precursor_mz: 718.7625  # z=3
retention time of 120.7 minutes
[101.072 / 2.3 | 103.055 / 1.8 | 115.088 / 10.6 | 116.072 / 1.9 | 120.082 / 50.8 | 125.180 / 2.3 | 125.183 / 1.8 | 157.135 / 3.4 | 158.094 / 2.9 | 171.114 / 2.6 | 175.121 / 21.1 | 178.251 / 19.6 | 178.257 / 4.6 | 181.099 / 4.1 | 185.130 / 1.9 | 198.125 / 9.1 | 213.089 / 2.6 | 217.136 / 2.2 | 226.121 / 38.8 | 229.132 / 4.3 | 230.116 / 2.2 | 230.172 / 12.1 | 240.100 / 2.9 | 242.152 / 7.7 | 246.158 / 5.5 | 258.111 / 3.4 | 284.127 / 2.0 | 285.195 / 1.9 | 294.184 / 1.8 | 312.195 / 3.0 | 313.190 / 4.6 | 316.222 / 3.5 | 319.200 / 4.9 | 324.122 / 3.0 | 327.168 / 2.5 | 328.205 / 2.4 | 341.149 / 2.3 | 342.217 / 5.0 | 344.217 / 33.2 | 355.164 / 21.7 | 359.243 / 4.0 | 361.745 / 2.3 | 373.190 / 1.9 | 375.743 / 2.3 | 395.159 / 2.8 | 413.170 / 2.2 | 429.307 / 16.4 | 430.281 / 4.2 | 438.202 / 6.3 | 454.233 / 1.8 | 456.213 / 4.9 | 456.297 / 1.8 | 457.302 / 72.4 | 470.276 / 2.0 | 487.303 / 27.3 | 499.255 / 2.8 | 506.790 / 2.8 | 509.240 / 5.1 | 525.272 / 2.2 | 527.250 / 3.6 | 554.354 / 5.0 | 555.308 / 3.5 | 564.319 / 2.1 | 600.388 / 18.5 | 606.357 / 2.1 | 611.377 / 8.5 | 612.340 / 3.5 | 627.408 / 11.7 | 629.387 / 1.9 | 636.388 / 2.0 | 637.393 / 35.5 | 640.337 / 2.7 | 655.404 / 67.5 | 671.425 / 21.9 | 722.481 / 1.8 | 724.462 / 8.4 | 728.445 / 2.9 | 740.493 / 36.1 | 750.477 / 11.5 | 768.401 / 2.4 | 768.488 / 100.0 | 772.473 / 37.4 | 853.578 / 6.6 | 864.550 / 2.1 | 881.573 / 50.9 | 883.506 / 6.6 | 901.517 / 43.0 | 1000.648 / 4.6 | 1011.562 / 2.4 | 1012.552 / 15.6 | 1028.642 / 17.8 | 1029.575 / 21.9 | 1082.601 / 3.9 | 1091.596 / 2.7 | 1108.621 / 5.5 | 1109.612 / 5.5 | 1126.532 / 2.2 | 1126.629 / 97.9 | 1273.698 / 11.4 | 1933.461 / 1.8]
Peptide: (+229.16)-NLPTLIFPQETALGALAR
Estimated confidence: confident
Modified residues: a TMT 6/10/11-plex tag on the N-terminus
Chemical formula: C96[13C]4H165N24[15N]O27
Monoisotopic mass: 2153.2411 Da
Error: +11.4 ppm
Share of listed intensity explained: 87%
Cleavages seen: 17 of 17
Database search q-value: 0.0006
Species: Desulfitobacterium hafniense
Precursor neutral mass: 2153.266 Da
Annotation:
175.121  y1 +R
246.158  y2 +A
359.243  y3 +L
430.281  y4 +A
487.303  y5 +G
600.388  y6 +L
671.425  y7 +A
772.473  y8 +T
901.517  y9 +E
1029.575  y10 +Q
1126.629  y11 +P
1273.698  y12 +F
344.217  b1 +(+229.16)-N
457.302  b2 +L
554.354  b3 +P
655.404  b4 +T
768.488  b5 +L
881.573  b6 +I
1028.642  b7 +F
158.094  y1-NH3
229.132  y2-NH3
342.217  y3-NH3
470.276  y5-NH3
883.506  y9-H2O
1011.562  y10-H2O
1012.552  y10-NH3
1108.621  y11-H2O
1109.612  y11-NH3
555.308  y11-NH3²⁺
637.393  b4-H2O
750.477  b5-H2O
864.550  b6-NH3
316.222  a1
429.307  a2
627.408  a4
740.493  a5
853.578  a6
1000.648  a7
157.135  internal AL-CO
171.114  internal LG
185.130  internal AL
198.125  internal PQ-CO
226.121  internal PQ
230.116  internal QE-CO
240.100  internal QE-H2O
242.152  internal ALG
258.111  internal QE
294.184  internal LPT-H2O
312.195  internal LPT
313.190  internal ALGA
355.164  internal PQE
373.190  internal FPQ
456.213  internal PQET
527.250  internal PQETA
640.337  internal PQETAL
101.072  imm. Q
120.082  imm. F
230.172  tag ion

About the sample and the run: The sample was prepared from Desulfitobacterium hafniense DCB-2. Recorded for this sample: strain: DCB-2; material: cells; extract: OFF-Gel peptide fraction; fraction: 07. Digestion enzyme: trypsin. The spectra come from Orbitrap Fusion Lumos, and fragmentation was by HCD.